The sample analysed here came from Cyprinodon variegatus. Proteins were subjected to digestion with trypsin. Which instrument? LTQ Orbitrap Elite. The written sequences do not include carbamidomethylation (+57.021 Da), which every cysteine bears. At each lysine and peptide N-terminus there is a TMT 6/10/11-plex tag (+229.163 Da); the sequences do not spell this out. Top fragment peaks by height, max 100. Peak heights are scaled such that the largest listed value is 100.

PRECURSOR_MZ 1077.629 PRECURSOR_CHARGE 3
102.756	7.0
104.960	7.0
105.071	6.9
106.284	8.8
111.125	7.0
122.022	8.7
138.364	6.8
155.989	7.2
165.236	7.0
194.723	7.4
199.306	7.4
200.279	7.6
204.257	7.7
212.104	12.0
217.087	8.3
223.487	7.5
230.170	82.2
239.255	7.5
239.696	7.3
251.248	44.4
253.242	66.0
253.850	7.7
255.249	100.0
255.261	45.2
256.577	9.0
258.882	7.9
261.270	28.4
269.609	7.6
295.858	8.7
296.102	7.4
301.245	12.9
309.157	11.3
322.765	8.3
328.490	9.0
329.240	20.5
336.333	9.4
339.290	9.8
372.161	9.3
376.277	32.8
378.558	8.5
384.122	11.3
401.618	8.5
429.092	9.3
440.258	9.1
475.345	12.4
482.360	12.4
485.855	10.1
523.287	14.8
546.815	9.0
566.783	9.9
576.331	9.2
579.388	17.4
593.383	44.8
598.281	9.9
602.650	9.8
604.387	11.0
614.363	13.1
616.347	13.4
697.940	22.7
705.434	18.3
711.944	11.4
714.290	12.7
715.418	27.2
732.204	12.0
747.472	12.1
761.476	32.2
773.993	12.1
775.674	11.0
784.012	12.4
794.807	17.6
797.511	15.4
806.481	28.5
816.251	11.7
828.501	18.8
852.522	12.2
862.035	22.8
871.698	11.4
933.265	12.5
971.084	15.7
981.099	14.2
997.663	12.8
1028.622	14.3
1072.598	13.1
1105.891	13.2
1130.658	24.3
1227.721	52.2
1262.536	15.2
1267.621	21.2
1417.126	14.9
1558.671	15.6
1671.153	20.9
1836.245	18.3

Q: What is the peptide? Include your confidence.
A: VETGVLKPGM[+15.9949]VVTFAPPNLTTEVK
P(correct): 0.98

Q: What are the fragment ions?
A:
y1+	376.277
y2+	475.345
y3+	604.387
y4+	705.434
y5+	806.481
y8+	1130.658
y9+	1227.721
y9++	614.363
b1+	329.240
b4+	616.347
b5+	715.418
b6+	828.501
b7++	593.383
a1+	301.245
internal-PPN	309.157
internal-PPNLT	523.287
whole tag	230.170

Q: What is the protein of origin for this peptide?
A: Elongation factor 1-alpha (A0A3Q2DBM8), residues 267 to 290; it is shared, with other genes numbering 2.

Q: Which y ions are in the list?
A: y1, y2, y3, y4, y5, y8 and y9.